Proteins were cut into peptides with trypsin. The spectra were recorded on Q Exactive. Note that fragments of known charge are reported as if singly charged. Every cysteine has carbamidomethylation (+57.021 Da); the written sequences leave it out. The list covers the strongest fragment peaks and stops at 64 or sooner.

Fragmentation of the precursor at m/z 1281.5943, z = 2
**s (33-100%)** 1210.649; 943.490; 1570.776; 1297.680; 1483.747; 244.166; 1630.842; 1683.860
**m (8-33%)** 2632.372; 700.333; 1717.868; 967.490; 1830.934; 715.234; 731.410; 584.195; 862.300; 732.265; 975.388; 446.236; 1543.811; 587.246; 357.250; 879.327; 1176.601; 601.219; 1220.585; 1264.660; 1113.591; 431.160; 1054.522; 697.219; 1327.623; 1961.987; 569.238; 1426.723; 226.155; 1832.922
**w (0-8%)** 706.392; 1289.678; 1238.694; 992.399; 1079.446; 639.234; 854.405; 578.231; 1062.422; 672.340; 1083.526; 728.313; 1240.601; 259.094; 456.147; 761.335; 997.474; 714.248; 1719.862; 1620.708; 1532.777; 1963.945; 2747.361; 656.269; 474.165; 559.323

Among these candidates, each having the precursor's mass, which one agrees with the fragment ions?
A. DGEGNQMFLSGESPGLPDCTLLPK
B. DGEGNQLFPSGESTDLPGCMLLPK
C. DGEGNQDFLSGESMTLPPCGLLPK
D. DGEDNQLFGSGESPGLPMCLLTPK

A

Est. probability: 99%
Peaks accounted for:
244.166 → y2
357.250 → y3
731.410 → y6
943.490 → y8
1113.591 → y10
1210.649 → y11
1297.680 → y12
1426.723 → y13
1483.747 → y14
1570.776 → y15
1683.860 → y16
1830.934 → y17
1961.987 → y18
601.219 → b6
732.265 → b7
879.327 → b8
1079.446 → b10
226.155 → y2-H2O
584.195 → b6-NH3
714.248 → b7-H2O
715.234 → b7-NH3
862.300 → b8-NH3
975.388 → b9-NH3
1062.422 → b10-NH3
474.165 → PDCT internal
587.246 → PDCTL internal
700.333 → PDCTLL internal